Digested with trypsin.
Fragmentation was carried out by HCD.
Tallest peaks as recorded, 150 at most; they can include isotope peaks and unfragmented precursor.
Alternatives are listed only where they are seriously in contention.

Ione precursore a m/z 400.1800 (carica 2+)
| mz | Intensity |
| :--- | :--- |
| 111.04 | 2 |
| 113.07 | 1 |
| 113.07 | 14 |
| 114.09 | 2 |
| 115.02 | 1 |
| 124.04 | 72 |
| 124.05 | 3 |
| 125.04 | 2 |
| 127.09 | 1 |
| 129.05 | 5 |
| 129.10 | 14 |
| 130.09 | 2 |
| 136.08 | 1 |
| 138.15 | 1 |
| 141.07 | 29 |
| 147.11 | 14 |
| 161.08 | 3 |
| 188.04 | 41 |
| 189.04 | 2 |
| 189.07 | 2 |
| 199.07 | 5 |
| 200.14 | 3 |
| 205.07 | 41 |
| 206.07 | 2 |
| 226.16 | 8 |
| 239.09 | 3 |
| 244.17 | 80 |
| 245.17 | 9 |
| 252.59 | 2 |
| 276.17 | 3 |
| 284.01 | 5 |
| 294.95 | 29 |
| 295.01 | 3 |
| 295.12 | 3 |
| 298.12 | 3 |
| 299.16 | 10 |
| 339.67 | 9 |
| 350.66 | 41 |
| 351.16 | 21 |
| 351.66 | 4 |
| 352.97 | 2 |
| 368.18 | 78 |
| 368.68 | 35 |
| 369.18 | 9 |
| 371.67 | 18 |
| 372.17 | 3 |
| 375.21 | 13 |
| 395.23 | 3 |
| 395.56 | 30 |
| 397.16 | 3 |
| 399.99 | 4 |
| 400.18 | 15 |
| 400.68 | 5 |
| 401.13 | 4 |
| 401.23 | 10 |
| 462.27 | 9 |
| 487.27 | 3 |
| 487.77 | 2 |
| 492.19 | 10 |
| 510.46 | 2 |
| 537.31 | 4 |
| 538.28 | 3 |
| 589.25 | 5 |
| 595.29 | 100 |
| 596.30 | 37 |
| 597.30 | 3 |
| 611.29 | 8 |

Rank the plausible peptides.
GM[Oxidation]GYMPK [firm]

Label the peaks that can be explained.
129.10 [y1-H2O], 130.09 [y1-NH3], 136.08 [Imm-Y], 141.07 [b2-CH4SO], 147.11 [y1], 205.07 [b2], 206.07 [b2 isotope], 226.16 [y2-H2O], 244.17 [y2], 245.17 [y2 isotope], 339.67 [y6-CH4SO++], 368.18 [precursor-CH4SO++], 368.68 [precursor-CH4SO++ isotope], 369.18 [precursor-CH4SO++ 2nd isotope], 371.67 [y6++], 372.17 [y6++ isotope], 375.21 [y3], 400.18 [precursor++], 400.68 [precursor++ isotope], 492.19 [b5-CH4SO], 538.28 [y4], 589.25 [b6-CH4SO], 595.29 [y5], 596.30 [y5 isotope], 597.30 [y5 2nd isotope]

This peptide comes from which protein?
Coronin-1C (CORO1C, Q9ULV4), residues 316 to 322 (shared; other genes: 1).

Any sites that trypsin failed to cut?
None present.

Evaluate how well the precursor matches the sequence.
Since the calculated m/z is 400.1775, the error works out to +6.3 ppm.